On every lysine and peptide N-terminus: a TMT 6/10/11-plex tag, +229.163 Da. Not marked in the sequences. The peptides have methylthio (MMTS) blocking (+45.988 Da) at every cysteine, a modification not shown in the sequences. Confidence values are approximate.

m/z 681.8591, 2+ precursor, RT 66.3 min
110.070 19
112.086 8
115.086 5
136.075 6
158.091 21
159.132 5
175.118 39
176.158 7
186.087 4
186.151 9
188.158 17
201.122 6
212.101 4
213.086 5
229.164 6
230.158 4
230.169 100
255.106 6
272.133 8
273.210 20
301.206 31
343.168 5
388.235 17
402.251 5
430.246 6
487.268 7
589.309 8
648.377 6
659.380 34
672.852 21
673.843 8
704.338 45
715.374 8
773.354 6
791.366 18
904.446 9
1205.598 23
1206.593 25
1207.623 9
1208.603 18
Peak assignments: 230.17 is intact tag, 704.34 is b5+, 175.12 is y1+, 659.38 is y6+, 301.21 is b1+, 672.85 is p-H2O++, 158.09 is y1-NH3+, 273.21 is a1+, 791.37 is b6+, 388.24 is b2+, 904.45 is b7+, 589.31 is b4+, 272.13 is y2-NH3+, 112.09 is R-NH3 immonium, 773.35 is b6-H2O+, 201.12 is internal-SL, 343.17 is y3-NH3+, 186.09 is internal-AN
Possible peptides:
  ASSNDSLVANR (confidence 0.99)
Chemical formula: C52[13C]4H96N17[15N]O21
Calculated mass: 1361.7102 Da
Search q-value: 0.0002
Protein match: Lamina-associated polypeptide 2, isoform beta (Tmpo, Q62733)
Taxon: Rattus norvegicus
Measured neutral mass: 1361.704 Da

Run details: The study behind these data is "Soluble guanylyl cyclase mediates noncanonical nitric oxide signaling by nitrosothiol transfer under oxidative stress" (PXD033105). The study covers Mus musculus and Rattus norvegicus. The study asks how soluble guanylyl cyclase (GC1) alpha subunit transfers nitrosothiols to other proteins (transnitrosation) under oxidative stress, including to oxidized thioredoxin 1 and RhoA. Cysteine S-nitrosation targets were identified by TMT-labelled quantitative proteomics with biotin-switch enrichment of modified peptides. Proteolytic enzyme: trypsin. Which instrument? Q Exactive HF.